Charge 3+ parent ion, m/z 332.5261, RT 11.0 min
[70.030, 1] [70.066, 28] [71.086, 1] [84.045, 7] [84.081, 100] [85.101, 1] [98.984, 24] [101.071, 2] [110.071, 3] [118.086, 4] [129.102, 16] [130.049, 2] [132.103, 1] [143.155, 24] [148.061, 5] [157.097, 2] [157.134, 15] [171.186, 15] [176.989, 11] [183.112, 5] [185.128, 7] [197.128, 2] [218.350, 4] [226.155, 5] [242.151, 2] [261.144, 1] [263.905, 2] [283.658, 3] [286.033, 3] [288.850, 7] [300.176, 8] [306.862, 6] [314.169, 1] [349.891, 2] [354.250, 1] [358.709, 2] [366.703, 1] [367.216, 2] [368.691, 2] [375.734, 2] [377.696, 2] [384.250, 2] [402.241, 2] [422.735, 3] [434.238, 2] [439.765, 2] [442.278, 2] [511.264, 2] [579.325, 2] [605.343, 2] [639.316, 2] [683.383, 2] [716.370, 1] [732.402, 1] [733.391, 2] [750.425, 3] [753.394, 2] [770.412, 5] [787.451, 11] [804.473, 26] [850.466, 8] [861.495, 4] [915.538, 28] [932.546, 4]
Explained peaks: 70.066 imm(P), 84.045 imm(Q-NH3), 84.081 imm(K-NH3), 101.071 imm(Q), 110.071 imm(H), 132.103 y(1), 157.097 b(3)++, 226.155 b(2), 242.151 y(2)-H2O, 300.176 b(6)++, 434.238 y(8)++, 683.383 y(6), 753.394 y(7)-NH3, 770.412 y(7)
Shortlist:
1. KPSGKTHQI [90%]
Calculated mass: 994.5560 Da
Error: +0.5 ppm
Bonds covered: 5 of 8
Protein match: Treacle protein (TCOF1, Q13428)
Protein positions: 888-896
Order not fixed by the main ion series: G4-T6, H7-Q8

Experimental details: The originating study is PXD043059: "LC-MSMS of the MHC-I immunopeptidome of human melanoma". Sample species: Homo sapiens. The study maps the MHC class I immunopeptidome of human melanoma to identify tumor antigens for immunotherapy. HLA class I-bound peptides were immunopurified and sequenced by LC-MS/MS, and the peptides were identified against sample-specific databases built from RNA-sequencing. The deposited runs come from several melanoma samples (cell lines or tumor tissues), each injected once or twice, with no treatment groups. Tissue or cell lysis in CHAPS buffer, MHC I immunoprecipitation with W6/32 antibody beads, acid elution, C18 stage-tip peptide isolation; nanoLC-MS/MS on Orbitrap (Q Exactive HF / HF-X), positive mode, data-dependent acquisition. Sample conditions: extract: MHC class I immunoprecipitated peptides. The peptides were analyzed without enzymatic digestion.